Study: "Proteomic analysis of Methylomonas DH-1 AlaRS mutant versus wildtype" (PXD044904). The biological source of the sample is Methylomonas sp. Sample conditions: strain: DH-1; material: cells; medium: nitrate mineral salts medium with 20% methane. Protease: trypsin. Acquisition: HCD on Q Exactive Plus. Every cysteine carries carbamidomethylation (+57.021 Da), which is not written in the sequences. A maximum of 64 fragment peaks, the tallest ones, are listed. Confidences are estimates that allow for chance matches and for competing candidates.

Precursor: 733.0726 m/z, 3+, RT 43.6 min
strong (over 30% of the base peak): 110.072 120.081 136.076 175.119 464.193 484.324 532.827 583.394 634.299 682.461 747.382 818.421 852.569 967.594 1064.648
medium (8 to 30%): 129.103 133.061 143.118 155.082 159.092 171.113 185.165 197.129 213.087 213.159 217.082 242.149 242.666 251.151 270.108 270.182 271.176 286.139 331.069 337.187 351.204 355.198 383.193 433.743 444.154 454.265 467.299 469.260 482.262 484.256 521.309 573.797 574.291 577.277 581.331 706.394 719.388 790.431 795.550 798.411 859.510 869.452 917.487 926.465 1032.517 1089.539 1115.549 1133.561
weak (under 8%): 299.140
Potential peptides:
1. YYHLGIAVDTPN[+0.9840]GLVVPVIR [99%]
Elemental formula: C103H161N25O28
Calculated mass: 2196.1943 Da
Mass error: +0.8 ppm
Bond coverage: 15 of 19
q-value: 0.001
Neutral mass: 2196.196 Da
Residues whose order the peaks leave open: Y1-H3, P17-I19
Annotation: 967.594 (y9); 682.461 (y6); 484.324 (y4); 532.827 (y10++); 583.394 (y5); 464.193 (b3); 852.569 (y8); 1064.648 (y10); 818.421 (b7); 175.119 (y1); 110.072 (H immonium); 136.076 (Y immonium); 747.382 (b6); 634.299 (b5); 213.087 (int PN[+0.9840]); 270.108 (int PN[+0.9840]G); 795.550 (y7); 1032.517 (b9); 917.487 (b8); 577.277 (b4); 143.118 (int LG-CO); 383.193 (int PN[+0.9840]GL); 467.299 (y4-NH3); 251.151 (int HL); 482.262 (int PN[+0.9840]GLV); 171.113 (int LG); 185.165 (int LV-CO); 719.388 (a6); 581.331 (int PN[+0.9840]GLVV); 1133.561 (b10); 217.082 (int DT); 197.129 (int VP); 270.182 (int GLV); 286.139 (int AVD); 1115.549 (b10-H2O); 213.159 (int LV); 242.666 (y4++); 271.176 (y2-NH3); 242.149 (int GIA); 299.140 (a2)